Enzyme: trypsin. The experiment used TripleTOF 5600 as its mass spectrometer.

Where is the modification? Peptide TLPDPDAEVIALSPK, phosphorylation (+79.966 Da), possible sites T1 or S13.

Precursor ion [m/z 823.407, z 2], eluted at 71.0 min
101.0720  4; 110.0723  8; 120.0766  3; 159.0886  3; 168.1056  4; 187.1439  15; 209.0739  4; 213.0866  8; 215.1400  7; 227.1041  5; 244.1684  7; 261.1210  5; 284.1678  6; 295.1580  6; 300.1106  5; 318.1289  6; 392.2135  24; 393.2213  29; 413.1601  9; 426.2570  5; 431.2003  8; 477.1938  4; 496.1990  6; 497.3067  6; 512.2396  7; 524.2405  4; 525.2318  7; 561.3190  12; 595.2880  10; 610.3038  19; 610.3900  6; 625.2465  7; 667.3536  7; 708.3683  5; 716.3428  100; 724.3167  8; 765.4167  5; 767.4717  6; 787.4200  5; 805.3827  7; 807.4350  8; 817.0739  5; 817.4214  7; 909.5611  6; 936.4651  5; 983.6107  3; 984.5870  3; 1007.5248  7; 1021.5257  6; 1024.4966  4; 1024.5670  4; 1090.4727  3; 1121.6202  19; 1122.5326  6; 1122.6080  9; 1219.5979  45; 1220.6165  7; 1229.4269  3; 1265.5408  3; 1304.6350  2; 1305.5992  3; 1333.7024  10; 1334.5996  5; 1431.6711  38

There is a fit between y13++ at 716.3428, y11 at 1219.5979 and y13 at 1431.6711 and S13, and none between y13++ at 716.3428, y11 at 1219.5979 and y13 at 1431.6711 and T1. S13 bears the modification, and the peptide is TLPDPDAEVIALS[Phospho]PK.

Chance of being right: 99%
Ion assignments: 187.1439 a2; 213.0866 internal PD; 215.1400 b2; 244.1684 y2; 497.3067 y5-H3PO4; 524.2405 y4; 561.3190 y11-H3PO4++; 595.2880 y5; 610.3038 y11++; 610.3900 y6-H3PO4; 625.2465 internal PDPDAE; 667.3536 y13-H3PO4++; 708.3683 y6; 716.3428 y13++; 807.4350 y7; 936.4651 y8; 1007.5248 y9; 1024.5670 y10-H3PO4; 1121.6202 y11-H3PO4; 1122.5326 y10; 1219.5979 y11; 1333.7024 y13-H3PO4; 1334.5996 y12; 1431.6711 y13